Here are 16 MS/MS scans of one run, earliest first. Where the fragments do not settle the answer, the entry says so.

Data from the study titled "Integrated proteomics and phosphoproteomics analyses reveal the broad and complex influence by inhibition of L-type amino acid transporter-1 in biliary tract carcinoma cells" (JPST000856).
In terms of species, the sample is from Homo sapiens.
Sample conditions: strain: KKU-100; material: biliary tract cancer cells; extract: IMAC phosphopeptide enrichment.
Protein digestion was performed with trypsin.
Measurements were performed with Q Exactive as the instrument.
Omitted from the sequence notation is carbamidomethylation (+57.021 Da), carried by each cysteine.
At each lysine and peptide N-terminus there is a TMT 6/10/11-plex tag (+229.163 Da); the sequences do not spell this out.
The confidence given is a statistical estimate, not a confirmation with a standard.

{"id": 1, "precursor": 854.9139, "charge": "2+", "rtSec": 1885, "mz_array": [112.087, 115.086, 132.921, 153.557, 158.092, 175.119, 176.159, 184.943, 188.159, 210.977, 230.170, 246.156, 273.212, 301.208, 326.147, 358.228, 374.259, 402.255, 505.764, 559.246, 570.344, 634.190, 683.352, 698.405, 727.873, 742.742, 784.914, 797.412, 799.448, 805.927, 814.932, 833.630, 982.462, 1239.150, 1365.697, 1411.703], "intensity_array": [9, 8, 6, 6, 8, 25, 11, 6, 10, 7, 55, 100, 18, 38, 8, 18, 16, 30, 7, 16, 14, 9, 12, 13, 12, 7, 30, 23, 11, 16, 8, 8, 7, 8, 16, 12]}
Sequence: ATPAQTPRS(ph)EDAR
Chance of being right: 95%
Could also be: ATPAQT(ph)PRSEDAR (confidence 5%)
The peaks do not settle the modification site.
Peaks accounted for (best match): y2 (246.16), intact tag (230.17), b1 (301.21), b2 (402.26), y1 (175.12), a1 (273.21), b11-98 (1365.70), a2 (374.26), p-98^2 (805.93), y5-98 (559.25), b4 (570.34), b5 (698.41), b11-98^2 (683.35), b6 (799.45), R-17 immonium (112.09), y1-17 (158.09)

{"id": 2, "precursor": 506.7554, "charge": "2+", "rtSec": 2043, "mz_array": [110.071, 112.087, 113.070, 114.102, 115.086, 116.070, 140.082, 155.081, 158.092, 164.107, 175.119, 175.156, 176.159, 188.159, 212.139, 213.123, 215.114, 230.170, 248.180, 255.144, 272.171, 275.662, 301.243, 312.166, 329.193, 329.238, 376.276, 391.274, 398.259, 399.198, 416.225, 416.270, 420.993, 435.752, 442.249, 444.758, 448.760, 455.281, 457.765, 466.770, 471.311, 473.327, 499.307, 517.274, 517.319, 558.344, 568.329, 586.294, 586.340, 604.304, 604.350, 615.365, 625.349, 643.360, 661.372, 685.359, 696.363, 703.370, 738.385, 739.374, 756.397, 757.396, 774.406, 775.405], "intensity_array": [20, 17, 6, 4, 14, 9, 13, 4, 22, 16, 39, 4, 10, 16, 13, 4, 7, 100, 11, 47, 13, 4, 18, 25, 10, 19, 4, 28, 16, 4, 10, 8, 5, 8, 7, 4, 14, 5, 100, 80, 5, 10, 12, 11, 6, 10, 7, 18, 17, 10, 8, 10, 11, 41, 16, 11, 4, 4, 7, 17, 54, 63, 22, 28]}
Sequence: VS(ph)TSGPR
Chance of being right: 85%
Could also be: VST(ph)SGPR (confidence 10%)
The peaks do not settle the modification site.
Peaks accounted for (best match): p-98^2 (457.77), intact tag (230.17), y2-17 (255.14), b5-98 (643.36), y1 (175.12), y3-17 (312.17), y1-17 (158.09), b1 (329.24), y6-98 (586.29), a1 (301.24), b4-98 (586.34), R-17 immonium (112.09), b2-98 (398.26), y2 (272.17), b3-98 (499.31), y5 (517.27), y3 (329.19), y4 (416.23), y4-17 (399.20)

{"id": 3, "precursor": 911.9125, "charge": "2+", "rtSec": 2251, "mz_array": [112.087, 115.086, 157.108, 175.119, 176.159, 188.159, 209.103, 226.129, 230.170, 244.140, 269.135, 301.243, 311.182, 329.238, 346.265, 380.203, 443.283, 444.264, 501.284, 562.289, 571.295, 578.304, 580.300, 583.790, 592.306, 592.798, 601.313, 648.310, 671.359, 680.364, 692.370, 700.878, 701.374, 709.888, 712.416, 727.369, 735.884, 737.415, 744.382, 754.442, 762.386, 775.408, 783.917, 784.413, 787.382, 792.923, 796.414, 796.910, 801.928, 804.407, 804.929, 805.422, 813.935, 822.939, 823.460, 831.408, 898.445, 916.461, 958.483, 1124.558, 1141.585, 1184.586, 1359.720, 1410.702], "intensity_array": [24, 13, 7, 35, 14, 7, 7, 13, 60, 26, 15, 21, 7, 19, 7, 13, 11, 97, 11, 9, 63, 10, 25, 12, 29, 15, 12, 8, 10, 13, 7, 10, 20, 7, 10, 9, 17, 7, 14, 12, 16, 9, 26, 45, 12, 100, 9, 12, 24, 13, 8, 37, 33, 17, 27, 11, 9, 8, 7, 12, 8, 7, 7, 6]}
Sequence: VDGPRS(ph)PSYGRS(ph)R
Chance of being right: 90%
Peaks accounted for: b2 (444.26), intact tag (230.17), y1 (175.12), b6-98 (823.46), y2-98 (244.14), R-17 immonium (112.09), a1 (301.24), b1 (329.24), y7-98 (804.41), b5 (754.44), b3 (501.28), b11-98^2 (692.37), b5-17 (737.42), y1-18 (157.11), int(GPR) (311.18)

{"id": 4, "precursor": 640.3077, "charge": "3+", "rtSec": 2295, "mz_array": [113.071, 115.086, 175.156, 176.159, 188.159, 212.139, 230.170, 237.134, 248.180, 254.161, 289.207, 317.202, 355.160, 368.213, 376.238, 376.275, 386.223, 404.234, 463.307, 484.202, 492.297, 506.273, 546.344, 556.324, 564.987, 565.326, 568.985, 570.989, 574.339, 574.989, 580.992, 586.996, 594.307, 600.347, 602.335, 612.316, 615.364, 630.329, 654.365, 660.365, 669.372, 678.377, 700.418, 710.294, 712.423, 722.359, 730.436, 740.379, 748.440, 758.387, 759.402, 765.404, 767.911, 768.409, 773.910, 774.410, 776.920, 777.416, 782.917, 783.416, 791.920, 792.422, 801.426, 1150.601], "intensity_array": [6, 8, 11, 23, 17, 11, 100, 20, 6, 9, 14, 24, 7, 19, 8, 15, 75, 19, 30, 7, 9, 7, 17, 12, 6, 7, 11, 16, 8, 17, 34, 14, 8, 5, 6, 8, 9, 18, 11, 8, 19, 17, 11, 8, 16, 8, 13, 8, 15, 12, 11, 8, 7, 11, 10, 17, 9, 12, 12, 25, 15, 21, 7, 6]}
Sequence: SS(ph)PEQPRPST(ph)SK
Chance of being right: 80%
Could also be: SS(ph)PEQPRPS(ph)TSK (confidence 15%)
The peaks do not settle the modification site.
Peaks accounted for (best match): intact tag (230.17), b2-98 (386.22), y2 (463.31), b1 (317.20), y10-98^2 (669.37), y3-98 (546.34), y1 (376.28), a1 (289.21), y8-98^2 (556.32), y7-98^2 (492.30), b4 (710.29), b5-98 (740.38), b4-98 (612.32), int(PEQ) (355.16), b2 (484.20)

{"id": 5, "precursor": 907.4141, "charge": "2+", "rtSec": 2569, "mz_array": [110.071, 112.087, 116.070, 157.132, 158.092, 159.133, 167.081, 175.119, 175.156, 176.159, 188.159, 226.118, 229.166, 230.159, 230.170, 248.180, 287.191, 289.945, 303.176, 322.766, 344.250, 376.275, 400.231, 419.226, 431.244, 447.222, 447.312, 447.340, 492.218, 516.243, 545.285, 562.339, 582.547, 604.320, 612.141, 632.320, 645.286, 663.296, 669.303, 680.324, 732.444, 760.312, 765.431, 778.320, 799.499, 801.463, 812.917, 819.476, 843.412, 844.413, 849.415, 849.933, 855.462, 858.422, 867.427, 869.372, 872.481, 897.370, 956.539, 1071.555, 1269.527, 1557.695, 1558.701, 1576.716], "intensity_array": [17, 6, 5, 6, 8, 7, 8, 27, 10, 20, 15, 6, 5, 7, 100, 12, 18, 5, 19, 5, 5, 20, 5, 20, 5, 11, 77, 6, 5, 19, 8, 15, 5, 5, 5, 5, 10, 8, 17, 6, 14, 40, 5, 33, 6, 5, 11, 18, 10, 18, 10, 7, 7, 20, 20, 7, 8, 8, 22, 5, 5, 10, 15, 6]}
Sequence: GCS(ph)EDHSGLDAK
Chance of being right: 99%
Peaks accounted for: intact tag (230.17), y2 (447.31), b5-98 (760.31), y7 (956.54), y1 (376.28), a2 (419.23), p-98^2 (858.42), b3-98 (516.24), y6 (819.48), b1 (287.19), H immonium (110.07), y3 (562.34), y5 (732.44), b2 (447.22), b4-98 (645.29), b6-98 (897.37), b10-98 (1269.53), y8 (1071.56), y6-18 (801.46)

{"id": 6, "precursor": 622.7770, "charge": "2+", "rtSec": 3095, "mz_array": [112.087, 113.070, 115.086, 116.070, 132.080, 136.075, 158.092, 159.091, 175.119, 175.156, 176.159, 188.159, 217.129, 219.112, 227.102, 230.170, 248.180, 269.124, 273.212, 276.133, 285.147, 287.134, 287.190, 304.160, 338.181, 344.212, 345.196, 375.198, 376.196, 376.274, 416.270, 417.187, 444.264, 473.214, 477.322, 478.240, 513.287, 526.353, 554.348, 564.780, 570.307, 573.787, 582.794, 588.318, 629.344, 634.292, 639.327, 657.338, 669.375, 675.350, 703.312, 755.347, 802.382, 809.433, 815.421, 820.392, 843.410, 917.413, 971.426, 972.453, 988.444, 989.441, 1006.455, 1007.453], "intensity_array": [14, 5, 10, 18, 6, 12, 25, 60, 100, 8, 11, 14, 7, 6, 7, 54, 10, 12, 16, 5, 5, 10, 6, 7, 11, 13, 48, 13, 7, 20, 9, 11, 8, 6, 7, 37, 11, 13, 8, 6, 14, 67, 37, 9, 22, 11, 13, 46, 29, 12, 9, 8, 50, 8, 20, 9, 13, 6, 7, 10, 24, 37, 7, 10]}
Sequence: DVS(ph)GSWER
Chance of being right: 85%
Could also be: DVSGS(ph)WER (confidence 10%)
The peaks do not settle the modification site.
Peaks accounted for (best match): y1 (175.12), p-98^2 (573.79), W immonium (159.09), intact tag (230.17), y7-98 (802.38), b1 (345.20), b5-98 (657.34), y1-17 (158.09), R-17 immonium (112.09), b4-98 (570.31), b6-98 (843.41), b3-98 (513.29), y5 (634.29), b7-98 (972.45), y2-17 (287.13), y6-98 (703.31), a2 (416.27), b2 (444.26), y2 (304.16), y3-17 (473.21)

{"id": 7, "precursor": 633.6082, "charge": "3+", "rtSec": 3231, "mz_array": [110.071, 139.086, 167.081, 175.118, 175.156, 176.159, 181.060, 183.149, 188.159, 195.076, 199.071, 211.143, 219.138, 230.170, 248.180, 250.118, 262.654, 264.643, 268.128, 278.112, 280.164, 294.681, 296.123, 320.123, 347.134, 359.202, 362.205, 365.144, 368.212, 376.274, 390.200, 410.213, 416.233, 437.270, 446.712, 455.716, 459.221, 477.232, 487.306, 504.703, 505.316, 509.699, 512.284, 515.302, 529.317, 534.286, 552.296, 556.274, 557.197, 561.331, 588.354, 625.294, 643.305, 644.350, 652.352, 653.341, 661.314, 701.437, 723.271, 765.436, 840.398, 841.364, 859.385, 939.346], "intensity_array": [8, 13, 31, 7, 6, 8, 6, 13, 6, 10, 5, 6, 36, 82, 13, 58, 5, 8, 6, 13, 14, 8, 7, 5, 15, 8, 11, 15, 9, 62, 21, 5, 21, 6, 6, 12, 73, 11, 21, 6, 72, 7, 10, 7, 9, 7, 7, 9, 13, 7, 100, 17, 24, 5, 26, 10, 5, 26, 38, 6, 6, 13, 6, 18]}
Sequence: CS(ph)PSES(ph)PLM(ox)EK
Chance of being right: 95%
Peaks accounted for: y3-64 (588.35), intact tag (230.17), b2-98 (459.22), y2 (505.32), y1 (376.27), b4-18 (723.27), y3 (652.35), y4-64 (701.44), b4-98 (643.31), b1 (390.20), y2-18 (487.31), b6-98 (939.35), b2 (557.20), a1 (362.21), b3-98 (556.27), y4 (765.44)

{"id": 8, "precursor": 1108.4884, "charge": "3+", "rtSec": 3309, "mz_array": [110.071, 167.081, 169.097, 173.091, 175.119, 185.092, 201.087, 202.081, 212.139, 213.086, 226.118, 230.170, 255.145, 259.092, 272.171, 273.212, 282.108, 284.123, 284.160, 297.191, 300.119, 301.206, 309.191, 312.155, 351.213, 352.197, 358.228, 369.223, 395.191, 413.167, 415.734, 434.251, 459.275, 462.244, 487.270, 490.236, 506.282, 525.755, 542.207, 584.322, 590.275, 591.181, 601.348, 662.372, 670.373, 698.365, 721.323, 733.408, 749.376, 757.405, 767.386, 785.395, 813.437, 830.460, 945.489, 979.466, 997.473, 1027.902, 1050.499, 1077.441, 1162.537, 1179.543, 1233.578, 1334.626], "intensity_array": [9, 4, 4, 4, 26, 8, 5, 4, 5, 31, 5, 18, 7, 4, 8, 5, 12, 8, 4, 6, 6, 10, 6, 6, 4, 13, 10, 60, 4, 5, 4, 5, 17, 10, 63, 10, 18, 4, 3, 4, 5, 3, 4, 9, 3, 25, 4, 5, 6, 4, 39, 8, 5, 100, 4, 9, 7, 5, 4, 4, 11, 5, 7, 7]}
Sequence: AGEPNS(ph)PDAEEANSPDVTAGCDPAGVHPPR
Chance of being right: 99%
Peaks accounted for: y8 (830.46), b3 (487.27), y3 (369.22), b6-98 (767.39), int(PD) (213.09), y1 (175.12), b5 (698.37), intact tag (230.17), y4 (506.28), a3 (459.28), y3-17 (352.20), int(SPD-18) (282.11), y11 (1162.54), b1 (301.21), int(PAGVH) (462.24), b2 (358.23), H immonium (110.07), y6 (662.37), b8-98 (979.47), int(GEP) (284.12), y2 (272.17), int(SP) (185.09), y12 (1233.58), y2-17 (255.15), y13 (1334.63), int(PDV) (312.16), int(SPD) (300.12), y8-17 (813.44), a1 (273.21), int(PAG) (226.12), int(AE) (201.09), y7 (733.41), int(PDAE) (413.17), b10-98 (1179.54), int(SP-18) (167.08), y9 (945.49), y3-18 (351.21), b8 (1077.44), int(EE) (259.09), b4 (584.32), int(PA) (169.10), b9-98 (1050.50), int(TA) (173.09), y8^2 (415.73), int(NS) (202.08), int(PNS(ph)PD) (591.18), a5 (670.37), int(PDAEE) (542.21)

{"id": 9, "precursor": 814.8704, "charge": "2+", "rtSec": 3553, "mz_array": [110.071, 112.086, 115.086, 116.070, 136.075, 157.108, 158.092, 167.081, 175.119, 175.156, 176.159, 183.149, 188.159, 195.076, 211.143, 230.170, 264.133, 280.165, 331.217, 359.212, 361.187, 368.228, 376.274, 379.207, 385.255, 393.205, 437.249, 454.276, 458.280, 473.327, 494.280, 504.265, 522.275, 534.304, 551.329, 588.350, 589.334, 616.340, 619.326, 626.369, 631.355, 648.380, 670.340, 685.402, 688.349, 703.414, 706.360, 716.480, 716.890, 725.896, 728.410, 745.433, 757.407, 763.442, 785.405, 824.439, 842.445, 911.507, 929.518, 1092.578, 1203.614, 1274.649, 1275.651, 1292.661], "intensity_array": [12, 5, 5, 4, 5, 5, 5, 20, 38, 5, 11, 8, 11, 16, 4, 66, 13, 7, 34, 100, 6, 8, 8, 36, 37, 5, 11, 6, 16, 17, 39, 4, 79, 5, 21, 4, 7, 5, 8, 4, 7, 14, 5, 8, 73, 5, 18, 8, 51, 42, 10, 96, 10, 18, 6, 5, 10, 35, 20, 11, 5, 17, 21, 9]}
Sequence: EYPS(ph)PPPS(ph)PLR
Chance of being right: 99%
Peaks accounted for: b1 (359.21), y7-98 (745.43), b2 (522.28), b4-98 (688.35), intact tag (230.17), a2 (494.28), y1 (175.12), y3 (385.26), a1 (331.22), y5-98 (551.33), y6-98 (648.38), y3-17 (368.23), int(PL-28) (183.15), b3 (619.33), b5-98 (785.41), y4-98 (454.28), y1-17 (158.09), Y immonium (136.08), R-17 immonium (112.09), y1-18 (157.11), b2-18 (504.27), int(PL) (211.14)

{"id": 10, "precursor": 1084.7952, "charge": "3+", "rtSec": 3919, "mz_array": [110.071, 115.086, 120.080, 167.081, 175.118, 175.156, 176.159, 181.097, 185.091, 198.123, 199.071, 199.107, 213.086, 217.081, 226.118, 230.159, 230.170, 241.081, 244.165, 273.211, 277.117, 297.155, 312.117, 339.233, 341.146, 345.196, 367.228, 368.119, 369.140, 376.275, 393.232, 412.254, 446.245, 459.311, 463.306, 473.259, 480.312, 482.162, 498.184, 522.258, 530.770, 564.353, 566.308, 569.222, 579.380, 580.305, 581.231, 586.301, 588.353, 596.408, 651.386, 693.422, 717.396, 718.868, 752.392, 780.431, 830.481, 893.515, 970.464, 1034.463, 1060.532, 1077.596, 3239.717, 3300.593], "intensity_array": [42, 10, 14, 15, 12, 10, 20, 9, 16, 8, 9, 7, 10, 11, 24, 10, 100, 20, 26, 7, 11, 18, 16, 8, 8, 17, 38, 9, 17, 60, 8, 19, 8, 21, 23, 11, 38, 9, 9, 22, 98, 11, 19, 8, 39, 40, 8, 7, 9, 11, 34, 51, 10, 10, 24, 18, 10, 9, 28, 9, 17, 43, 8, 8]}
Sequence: HIVNHDDVFEESEELS(ph)S(ph)DEEM(ox)K
Chance of being right: 45%
Could also be: HIVNHDDVFEES(ph)EELS(ph)SDEEM(ox)K (confidence 25%); HIVNHDDVFEES(ph)EELSS(ph)DEEM(ox)K (confidence 20%)
The peaks do not settle the modification site.
Peaks accounted for (best match): intact tag (230.17), b7^2 (530.77), y1 (376.28), b4 (693.42), H immonium (110.07), b8^2 (580.31), b3 (579.38), b1 (367.23), b2 (480.31), b7-17^2 (522.26), y2-64 (459.31), b7 (1060.53), F immonium (120.08), b6^2 (473.26), y4-64 (717.40), b5 (830.48), y3-64 (588.35), int(HDD) (368.12), int(NHDD) (482.16), a1 (339.23)

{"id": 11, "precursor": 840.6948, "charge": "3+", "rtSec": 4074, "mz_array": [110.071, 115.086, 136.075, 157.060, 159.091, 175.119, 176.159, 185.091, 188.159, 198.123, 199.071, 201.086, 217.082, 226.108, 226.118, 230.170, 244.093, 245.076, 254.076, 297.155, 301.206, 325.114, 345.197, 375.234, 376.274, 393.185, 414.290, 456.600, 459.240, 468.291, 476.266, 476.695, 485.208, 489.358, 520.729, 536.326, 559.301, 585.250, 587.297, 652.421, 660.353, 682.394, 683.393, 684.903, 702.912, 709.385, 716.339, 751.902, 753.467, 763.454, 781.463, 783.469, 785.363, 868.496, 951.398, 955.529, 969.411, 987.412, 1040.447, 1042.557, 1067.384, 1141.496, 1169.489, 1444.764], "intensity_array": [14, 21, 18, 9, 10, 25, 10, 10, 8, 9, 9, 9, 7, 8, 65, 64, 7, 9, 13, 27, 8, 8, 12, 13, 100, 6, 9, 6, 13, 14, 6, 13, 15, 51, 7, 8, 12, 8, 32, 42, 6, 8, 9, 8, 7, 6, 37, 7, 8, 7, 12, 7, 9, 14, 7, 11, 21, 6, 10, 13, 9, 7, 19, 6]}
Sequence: DNQES(ph)S(ph)DAELSSSEYIK
Chance of being right: 85%
Could also be: another sequence or form (confidence 15%)
Peaks accounted for: y1 (376.27), intact tag (230.17), y2 (489.36), y3 (652.42), b4 (716.34), b3 (587.30), Y immonium (136.08), y5 (868.50), b2 (459.24), y7 (1042.56), a3 (559.30), b1 (345.20), y4 (781.46), y6 (955.53), b5-98 (785.36), b7-98 (1067.38), y4-18 (763.45)

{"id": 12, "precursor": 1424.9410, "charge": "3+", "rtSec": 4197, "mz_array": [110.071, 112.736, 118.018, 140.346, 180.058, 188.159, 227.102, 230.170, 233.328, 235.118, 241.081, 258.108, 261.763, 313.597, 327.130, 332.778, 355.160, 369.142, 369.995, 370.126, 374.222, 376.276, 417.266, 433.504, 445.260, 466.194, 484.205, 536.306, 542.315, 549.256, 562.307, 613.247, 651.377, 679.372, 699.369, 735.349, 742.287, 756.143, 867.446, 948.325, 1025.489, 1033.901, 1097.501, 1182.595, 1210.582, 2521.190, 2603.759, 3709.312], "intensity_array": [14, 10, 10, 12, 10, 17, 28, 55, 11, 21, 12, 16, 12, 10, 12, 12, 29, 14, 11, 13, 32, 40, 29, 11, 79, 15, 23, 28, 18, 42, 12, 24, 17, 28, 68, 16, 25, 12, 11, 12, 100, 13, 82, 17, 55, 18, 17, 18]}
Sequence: GSAPHSESDLPEQEEEILGS(ph)DDDEQEDPNDYCK
Chance of being right: 90%
Peaks accounted for: y6 (1025.49), b9 (1097.50), b3 (445.26), y3 (699.37), b10 (1210.58), intact tag (230.17), b9^2 (549.26), y1 (376.28), b2 (374.22), int(PEQ) (355.16), a3 (417.27), y2 (536.31), int(PE) (227.10), b5 (679.37), int(PEQEEE) (742.29), int(PEQEE) (613.25), int(PEQE) (484.21), int(PH) (235.12), b4 (542.32), a10 (1182.60), a5 (651.38), int(EQ) (258.11), H immonium (110.07), int(DPN) (327.13)

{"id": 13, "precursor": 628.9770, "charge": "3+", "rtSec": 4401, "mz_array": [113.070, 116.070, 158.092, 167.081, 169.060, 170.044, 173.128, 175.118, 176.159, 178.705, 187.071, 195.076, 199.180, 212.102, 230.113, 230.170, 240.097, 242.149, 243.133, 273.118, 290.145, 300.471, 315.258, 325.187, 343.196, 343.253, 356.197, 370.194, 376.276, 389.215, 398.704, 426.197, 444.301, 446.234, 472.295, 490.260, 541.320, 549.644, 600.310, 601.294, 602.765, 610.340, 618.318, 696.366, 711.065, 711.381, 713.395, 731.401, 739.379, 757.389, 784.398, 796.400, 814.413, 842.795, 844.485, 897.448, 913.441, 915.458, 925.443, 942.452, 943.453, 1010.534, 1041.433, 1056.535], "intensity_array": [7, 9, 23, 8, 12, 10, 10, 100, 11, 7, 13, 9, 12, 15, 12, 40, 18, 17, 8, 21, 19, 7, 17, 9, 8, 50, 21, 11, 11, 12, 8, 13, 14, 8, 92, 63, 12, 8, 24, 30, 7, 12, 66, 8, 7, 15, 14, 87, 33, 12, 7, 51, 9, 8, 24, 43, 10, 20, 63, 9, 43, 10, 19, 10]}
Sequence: LES(ph)SEGEIIQTVDR
Chance of being right: 50%
Could also be: LESS(ph)EGEIIQTVDR (confidence 50%)
The peaks do not settle the modification site.
Peaks accounted for (best match): y1 (175.12), b2 (472.30), y6 (731.40), y5 (618.32), y4 (490.26), b1 (343.25), b7-98 (943.45), intact tag (230.17), y5-17 (601.29), y7 (844.49), y5-18 (600.31), y1-17 (158.09), y2-17 (273.12), b7 (1041.43), y2 (290.15), int(IQ) (242.15), a1 (315.26), int(QT-18) (212.10), a2 (444.30), y6-18 (713.40), int(EG) (187.07), int(QT) (230.11), b5-98 (757.39), b3-98 (541.32), y3 (389.22), int(EG-18) (169.06), b8-98 (1056.54), b6-98 (814.41), int(IQT-18) (325.19), int(IQT) (343.20), int(EI) (243.13)

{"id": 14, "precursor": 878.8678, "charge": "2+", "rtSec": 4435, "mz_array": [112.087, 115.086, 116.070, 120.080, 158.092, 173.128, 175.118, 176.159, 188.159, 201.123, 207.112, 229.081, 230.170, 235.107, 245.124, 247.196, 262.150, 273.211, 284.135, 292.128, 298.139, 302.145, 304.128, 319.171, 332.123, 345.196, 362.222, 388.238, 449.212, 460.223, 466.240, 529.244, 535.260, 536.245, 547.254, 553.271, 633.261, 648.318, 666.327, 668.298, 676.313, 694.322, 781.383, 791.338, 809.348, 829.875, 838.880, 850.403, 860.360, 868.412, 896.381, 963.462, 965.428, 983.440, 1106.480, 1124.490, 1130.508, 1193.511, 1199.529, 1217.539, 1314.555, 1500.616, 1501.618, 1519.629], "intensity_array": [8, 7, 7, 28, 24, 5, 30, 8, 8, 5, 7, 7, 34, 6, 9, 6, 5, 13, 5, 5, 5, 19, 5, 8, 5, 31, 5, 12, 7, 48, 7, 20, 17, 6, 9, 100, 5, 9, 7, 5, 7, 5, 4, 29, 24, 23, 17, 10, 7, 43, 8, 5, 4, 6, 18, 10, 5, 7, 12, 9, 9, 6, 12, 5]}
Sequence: DDS(ph)FDSLDSFGSR
Chance of being right: 80%
Could also be: DDSFDS(ph)LDSFGSR (confidence 15%)
The peaks do not settle the modification site.
Peaks accounted for (best match): y5 (553.27), b2 (460.22), y8 (868.41), intact tag (230.17), b1 (345.20), y1 (175.12), b5-98 (791.34), F immonium (120.08), y1-17 (158.09), p-98^2 (829.88), b3-98 (529.24), y3-17 (302.15), b8-98 (1106.48), y5-18 (535.26), y11-98 (1199.53), y8-18 (850.40), y12-98 (1314.56), y2-17 (245.12), y3 (319.17), R-17 immonium (112.09), y4 (466.24), int(SF-28) (207.11), b4-98 (676.31), y4-17 (449.21), b9-98 (1193.51), y5-17 (536.25), int(SF) (235.11), y9 (983.44), y10 (1130.51), y6 (668.30), int(SFG) (292.13), int(SL) (201.12), int(SL-28) (173.13), y2 (262.15), y7 (781.38), y9-18 (965.43)

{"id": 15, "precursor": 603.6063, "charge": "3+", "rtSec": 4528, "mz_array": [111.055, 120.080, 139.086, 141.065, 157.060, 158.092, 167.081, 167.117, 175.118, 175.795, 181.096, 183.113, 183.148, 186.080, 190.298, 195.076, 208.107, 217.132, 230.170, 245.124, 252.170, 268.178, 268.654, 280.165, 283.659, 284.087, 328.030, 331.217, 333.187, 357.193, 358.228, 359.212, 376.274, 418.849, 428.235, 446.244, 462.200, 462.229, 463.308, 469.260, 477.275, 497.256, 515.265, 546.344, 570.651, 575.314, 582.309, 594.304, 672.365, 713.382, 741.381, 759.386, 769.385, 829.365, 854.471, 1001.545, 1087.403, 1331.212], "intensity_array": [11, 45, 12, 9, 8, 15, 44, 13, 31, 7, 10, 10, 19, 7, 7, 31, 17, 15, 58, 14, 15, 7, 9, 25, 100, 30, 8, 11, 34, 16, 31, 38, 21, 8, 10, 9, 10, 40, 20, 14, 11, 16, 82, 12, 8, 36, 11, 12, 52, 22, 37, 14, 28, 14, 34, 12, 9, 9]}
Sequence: ESS(ph)PFLS(ph)PLEASR
Chance of being right: 98%
Peaks accounted for: b3-98 (515.27), intact tag (230.17), y6 (672.37), F immonium (120.08), y4 (462.23), b1 (359.21), y7-98 (741.38), y5 (575.31), y3 (333.19), y8-98 (854.47), y1 (175.12), y1-17 (158.09), b5-98 (759.39), y2-17 (245.12), y9-98 (1001.55), a1 (331.22), b2-18 (428.24), b2 (446.24)

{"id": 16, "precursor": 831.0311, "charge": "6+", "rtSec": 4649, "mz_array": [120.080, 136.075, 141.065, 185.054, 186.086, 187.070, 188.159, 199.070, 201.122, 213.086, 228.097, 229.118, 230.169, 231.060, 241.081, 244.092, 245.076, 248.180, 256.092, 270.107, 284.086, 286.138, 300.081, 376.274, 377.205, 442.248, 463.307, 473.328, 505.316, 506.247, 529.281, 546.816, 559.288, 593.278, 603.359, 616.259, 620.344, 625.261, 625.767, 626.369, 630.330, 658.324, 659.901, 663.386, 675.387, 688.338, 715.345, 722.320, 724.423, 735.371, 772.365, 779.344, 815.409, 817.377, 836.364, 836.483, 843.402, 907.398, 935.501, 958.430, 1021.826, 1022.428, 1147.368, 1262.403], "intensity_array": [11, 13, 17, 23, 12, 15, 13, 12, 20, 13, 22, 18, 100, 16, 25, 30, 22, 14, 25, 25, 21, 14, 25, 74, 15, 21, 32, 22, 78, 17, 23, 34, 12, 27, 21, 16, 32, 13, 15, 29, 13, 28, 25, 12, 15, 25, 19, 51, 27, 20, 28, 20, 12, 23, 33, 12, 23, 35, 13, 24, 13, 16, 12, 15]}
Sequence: M(ox)ESEGGADDS(ph)AEEGDLLDDDDNEDRGDDQLELIKDDEK
Chance of being right: 90%
Peaks accounted for: intact tag (230.17), y2 (505.32), y1 (376.27), b4 (722.32), b7 (907.40), y5^2 (546.82), b6 (836.36), y3 (620.34), int(EGG) (244.09), b6-64 (772.37), b4-64 (658.32), y8^2 (724.42), b3 (593.28), y7^2 (659.90), b8-64 (958.43), b3-64 (529.28), b7-64 (843.40), y6^2 (603.36), b2-64 (442.25), y4 (735.37), b5 (779.34), b5-64 (715.35), b2 (506.25), b8 (1022.43), b1 (377.21), int(GDL) (286.14), y22^3 (1021.83), int(GGA) (186.09), y10-17^2 (836.48)